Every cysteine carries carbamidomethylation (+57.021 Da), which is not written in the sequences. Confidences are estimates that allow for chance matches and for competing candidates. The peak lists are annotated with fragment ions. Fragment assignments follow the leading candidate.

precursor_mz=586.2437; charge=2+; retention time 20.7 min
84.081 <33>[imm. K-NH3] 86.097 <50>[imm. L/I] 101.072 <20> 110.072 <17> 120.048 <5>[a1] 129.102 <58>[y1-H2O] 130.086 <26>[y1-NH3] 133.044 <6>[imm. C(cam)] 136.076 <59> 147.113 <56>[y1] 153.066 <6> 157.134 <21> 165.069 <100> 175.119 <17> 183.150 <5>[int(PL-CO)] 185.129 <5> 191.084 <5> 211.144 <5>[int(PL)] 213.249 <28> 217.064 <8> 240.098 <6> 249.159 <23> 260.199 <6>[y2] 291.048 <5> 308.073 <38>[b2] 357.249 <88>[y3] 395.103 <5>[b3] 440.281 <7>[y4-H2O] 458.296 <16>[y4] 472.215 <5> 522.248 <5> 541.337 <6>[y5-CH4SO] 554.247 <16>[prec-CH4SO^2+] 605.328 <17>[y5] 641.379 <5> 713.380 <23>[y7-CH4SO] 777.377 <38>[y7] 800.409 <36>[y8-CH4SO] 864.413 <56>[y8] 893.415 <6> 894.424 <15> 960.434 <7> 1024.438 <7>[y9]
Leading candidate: M[Oxidation]CSGDM[Oxidation]TPLK, 99%
Mods: oxidation on M1 and oxidation on M6; Theoretical neutral mass: 1170.4719 Da; Error: +0.8 ppm; Explained intensity: 62%; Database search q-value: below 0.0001; Source protein: Tr-type G domain-containing protein (DPMN_107685, A0A9D4K7C8); Species: Dreissena polymorpha; Observed mass: 1170.473 Da

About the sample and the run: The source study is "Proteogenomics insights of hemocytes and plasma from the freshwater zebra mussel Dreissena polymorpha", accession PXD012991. The sample was prepared from Dreissena polymorpha. The digest was prepared with trypsin. Instrument of acquisition: Q Exactive.